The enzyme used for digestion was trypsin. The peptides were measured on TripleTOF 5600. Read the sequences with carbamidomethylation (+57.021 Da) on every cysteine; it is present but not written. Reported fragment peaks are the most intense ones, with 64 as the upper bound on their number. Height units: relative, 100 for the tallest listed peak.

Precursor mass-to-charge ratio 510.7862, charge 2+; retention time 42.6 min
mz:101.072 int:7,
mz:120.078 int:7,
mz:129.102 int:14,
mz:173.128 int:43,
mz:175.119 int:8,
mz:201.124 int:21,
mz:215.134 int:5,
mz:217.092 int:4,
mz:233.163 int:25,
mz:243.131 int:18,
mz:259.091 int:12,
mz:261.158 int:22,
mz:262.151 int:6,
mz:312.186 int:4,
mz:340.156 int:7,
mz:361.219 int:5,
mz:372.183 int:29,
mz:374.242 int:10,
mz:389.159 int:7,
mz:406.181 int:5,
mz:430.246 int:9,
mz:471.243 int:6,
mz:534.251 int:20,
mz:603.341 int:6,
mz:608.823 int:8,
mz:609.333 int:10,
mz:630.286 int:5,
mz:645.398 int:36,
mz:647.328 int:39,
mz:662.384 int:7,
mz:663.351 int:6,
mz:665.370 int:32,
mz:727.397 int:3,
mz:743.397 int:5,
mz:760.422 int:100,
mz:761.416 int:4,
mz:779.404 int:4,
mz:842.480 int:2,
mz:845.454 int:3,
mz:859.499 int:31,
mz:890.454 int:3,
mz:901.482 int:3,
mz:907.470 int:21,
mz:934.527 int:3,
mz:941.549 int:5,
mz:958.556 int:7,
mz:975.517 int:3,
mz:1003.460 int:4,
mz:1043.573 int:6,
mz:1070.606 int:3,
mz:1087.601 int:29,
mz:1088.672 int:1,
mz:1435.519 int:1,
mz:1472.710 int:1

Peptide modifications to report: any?
None to report.

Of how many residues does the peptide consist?
It has 8 residues.

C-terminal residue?
Arginine, i.e. R.

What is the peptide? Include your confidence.
IFILQACR
Posterior probability: 98%
Close rivals: n/a

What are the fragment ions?
y6 (760.422) | y5 (647.328) | a2 (233.163) | b2 (261.158) | y7 (907.470) | y4 (534.251) | b3 (374.242) | y1 (175.119) | Q immonium (101.072) | F immonium (120.078) | y3-NH3 (389.159) | y3 (406.181) | y6-NH3 (743.397) | y7-NH3 (890.454)

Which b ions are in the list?
b2 and b3.